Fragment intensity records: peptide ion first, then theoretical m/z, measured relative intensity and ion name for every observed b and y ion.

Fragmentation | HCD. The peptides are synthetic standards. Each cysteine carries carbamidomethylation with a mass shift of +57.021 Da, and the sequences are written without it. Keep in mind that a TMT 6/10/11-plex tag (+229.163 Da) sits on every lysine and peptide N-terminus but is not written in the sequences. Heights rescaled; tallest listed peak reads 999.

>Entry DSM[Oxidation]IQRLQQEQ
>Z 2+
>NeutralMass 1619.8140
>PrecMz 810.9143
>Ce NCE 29
Peak m/z;height;assignment
147.076;250;y1
276.119;62;y2
345.197;999;b1
404.178;125;y3
432.229;187;b2
488.758;125;b6^2+
579.265;125;b3
609.329;125;b8^2+
673.358;187;b9^2+
737.880;562;b10^2+
801.421;125;y6
820.407;62;b5
929.480;62;y7
1042.564;62;y8
1276.631;62;y10

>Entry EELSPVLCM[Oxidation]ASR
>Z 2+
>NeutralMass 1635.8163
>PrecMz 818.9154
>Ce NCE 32
Peak m/z;height;assignment
175.119;363;y1
262.151;76;y2
333.188;136;y3
359.213;620;b1
480.223;45;y4
488.255;999;b2
601.339;696;b3
640.254;45;y5
688.371;984;b4
753.338;45;y6
785.424;91;b5
884.493;711;b6
949.459;242;y8
997.577;500;b7
1036.491;227;y9
1149.575;151;y10
1157.607;197;b8
1278.618;182;y11
1462.712;76;b11

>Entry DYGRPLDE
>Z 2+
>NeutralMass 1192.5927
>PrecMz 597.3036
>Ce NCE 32
Peak m/z;height;assignment
148.060;30;y1
263.087;90;y2
345.197;240;b1
361.195;230;b4^2+
376.171;20;y3
466.264;80;b6^2+
473.224;190;y4
508.260;70;b2
523.777;999;b7^2+
565.282;70;b3
686.347;60;y6
721.383;90;b4
818.436;40;b5
849.410;390;y7

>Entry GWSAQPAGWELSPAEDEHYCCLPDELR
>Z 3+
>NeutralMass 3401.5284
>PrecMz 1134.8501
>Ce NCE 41
Peak m/z;height;assignment
175.119;200;y1
287.192;160;b1
288.203;280;y2
417.246;320;y3
473.271;160;b2
560.303;300;b3
629.325;230;y5
631.340;450;b4
681.800;30;y10^2+
742.409;70;y6
759.399;999;b5
856.451;40;b6
902.440;80;y7
927.489;130;b7
984.510;240;b8
1062.471;160;y8
1170.589;50;b9
1225.534;140;y9
1299.632;40;b10
1362.593;40;y10
1412.716;20;b11
1491.635;40;y11

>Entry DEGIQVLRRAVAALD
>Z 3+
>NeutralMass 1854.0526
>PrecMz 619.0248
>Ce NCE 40
Peak m/z;height;assignment
134.045;222;y1
247.129;555;y2
345.197;555;b1
474.240;166;b2
531.261;999;b3
606.365;111;y11^2+
644.345;666;b4
691.417;500;y13^2+
715.410;166;y7
755.939;888;y14^2+
769.454;500;b12^2+
772.404;555;b5
804.973;278;b13^2+
871.472;222;b6

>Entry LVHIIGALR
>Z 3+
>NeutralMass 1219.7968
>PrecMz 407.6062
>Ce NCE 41
Peak m/z;height;assignment
175.119;290;y1
288.203;20;y2
290.194;80;b3^2+
343.254;879;b1
359.240;20;y3
416.262;310;y4
442.323;999;b2
529.346;330;y5
579.382;220;b3
642.430;70;y6

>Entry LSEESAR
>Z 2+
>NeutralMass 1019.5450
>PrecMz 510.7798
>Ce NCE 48
Peak m/z;height;assignment
175.119;999;y1
246.156;80;y2
333.188;200;y3
343.254;210;b1
430.286;110;b2
462.231;130;y4
559.329;280;b3
678.305;80;y6
688.371;230;b4
775.404;90;b5

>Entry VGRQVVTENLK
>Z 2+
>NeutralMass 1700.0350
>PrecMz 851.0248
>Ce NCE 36
Peak m/z;height;assignment
329.239;285;b1
376.276;999;y1
489.360;428;y2
542.361;428;b3
603.403;428;y3
606.849;285;b9^2+
732.445;143;y4
833.493;571;y5
868.557;143;b6
932.561;285;y6
1031.630;143;y7
1098.647;428;b8
1159.688;285;y8
1212.690;285;b9
1325.774;285;b10

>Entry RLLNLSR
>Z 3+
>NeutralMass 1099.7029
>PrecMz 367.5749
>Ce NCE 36
Peak m/z;height;assignment
175.119;869;y1
188.121;20;y3^2+
193.639;589;b1^2+
250.181;70;b2^2+
262.151;689;y2
306.723;90;b3^2+
363.745;889;b4^2+
375.235;579;y3
386.271;80;b1
420.287;150;b5^2+
463.803;190;b6^2+
489.278;999;y4
499.355;20;b2
602.362;390;y5
612.439;70;b3
715.446;340;y6
726.482;210;b4

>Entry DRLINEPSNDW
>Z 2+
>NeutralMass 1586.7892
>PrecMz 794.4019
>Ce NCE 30
Peak m/z;height;assignment
205.097;60;y1
320.124;80;y2
345.197;90;b1
421.258;60;b5^2+
434.167;20;y3
485.780;300;b6^2+
501.298;40;b2
534.306;120;b7^2+
577.822;70;b8^2+
614.382;20;b3
618.252;170;y5
634.843;150;b9^2+
692.357;999;b10^2+
727.466;40;b4
841.509;50;b5
970.552;130;b6
1154.637;20;b8
1243.607;30;y10
1268.680;20;b9
1383.707;20;b10

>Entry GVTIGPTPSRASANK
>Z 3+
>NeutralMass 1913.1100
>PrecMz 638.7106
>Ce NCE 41
Peak m/z;height;assignment
287.192;450;b1
376.276;420;y1
386.260;569;b2
438.267;50;y6^2+
487.308;999;b3
490.319;250;y2
530.309;120;y8^2+
561.356;220;y3
598.353;110;b10^2+
600.392;480;b4
629.359;70;y10^2+
648.388;400;y4
657.413;869;b5
657.870;270;y11^2+
677.388;40;b12^2+
712.907;50;b13^2+
714.412;100;y12^2+
719.425;420;y5
754.466;40;b6
764.936;240;y13^2+
769.928;90;b14^2+
814.470;40;y14^2+
855.514;300;b7
1059.611;50;y8
1314.733;120;y11
1427.817;50;y12

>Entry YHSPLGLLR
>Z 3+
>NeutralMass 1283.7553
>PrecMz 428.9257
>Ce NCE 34
Peak m/z;height;assignment
175.119;230;y1
265.650;529;b2^2+
288.203;60;y2
309.166;260;b3^2+
334.726;220;y6^2+
357.692;100;b4^2+
378.242;10;y7^2+
393.234;539;b1
401.287;60;y3
414.234;20;b5^2+
442.745;30;b6^2+
458.309;999;y4
530.292;450;b2
555.829;10;b8^2+
571.393;629;y5
617.324;280;b3
668.445;569;y6
755.477;60;y7